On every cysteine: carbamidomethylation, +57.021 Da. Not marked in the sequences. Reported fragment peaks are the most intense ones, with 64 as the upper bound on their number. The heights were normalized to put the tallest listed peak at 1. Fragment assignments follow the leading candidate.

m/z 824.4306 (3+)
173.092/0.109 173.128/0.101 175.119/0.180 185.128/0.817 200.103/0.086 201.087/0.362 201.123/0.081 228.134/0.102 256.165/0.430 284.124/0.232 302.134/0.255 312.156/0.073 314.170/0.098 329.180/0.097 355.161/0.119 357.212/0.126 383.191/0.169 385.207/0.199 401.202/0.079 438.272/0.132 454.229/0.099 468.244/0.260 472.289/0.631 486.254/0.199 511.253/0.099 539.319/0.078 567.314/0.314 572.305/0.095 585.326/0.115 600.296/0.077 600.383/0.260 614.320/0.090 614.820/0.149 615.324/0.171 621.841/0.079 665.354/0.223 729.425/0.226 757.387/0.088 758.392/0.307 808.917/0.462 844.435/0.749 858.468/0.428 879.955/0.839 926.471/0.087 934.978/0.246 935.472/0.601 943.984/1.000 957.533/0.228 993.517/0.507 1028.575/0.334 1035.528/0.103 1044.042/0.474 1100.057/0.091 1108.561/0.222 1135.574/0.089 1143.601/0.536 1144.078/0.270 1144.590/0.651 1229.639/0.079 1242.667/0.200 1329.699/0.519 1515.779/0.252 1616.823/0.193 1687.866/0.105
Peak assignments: 175.119 = y1, 472.289 = y4, 600.383 = y5, 729.425 = y6, 858.468 = y7, 957.533 = y8, 1028.575 = y9, 1143.601 = y10, 572.305 = y10^2, 1242.667 = y11, 621.841 = y11^2, 1329.699 = y12, 665.354 = y12^2, 1515.779 = y13, 758.392 = y13^2, 1616.823 = y14, 808.917 = y14^2, 1687.866 = y15, 844.435 = y15^2, 879.955 = y16^2, 943.984 = y17^2, 993.517 = y18^2, 1044.042 = y19^2, 1108.561 = y20^2, 1144.078 = y21^2, 185.128 = b2, 256.165 = b3, 385.207 = b4, 486.254 = b5, 585.326 = b6, 228.134 = y4-NH3^2, 934.978 = y17-H2O^2, 935.472 = y17-NH3^2, 1035.528 = y19-NH3^2, 1100.057 = y20-NH3^2, 1135.574 = y21-NH3^2, 468.244 = b5-H2O, 567.314 = b6-H2O, 357.212 = a4, 173.092 = int AT, 173.128 = int TV-CO, 200.103 = int QA, 201.087 = int AE, 201.123 = int TV, 284.124 = int AET-H2O, 302.134 = int AET, 314.170 = int LAE, 329.180 = int TVQ, 401.202 = int AETV, 1144.590 = y21^2 13C
Proposed sequence: ALAETVQAATWSVDAVEEKPTVR (prob. 99%)
Mass error: -0.2 ppm | Cleavages seen: 19 of 22 | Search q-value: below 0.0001 | Neutral mass: 2470.270 Da | Order taken from the database: A1-L2, P20-V22

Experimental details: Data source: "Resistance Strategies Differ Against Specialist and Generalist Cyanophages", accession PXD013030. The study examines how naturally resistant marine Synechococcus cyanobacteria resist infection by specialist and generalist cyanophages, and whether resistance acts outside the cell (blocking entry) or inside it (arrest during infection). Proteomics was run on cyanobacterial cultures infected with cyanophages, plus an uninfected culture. The protease here was trypsin. Recorded with HCD fragmentation (instrument: Q Exactive).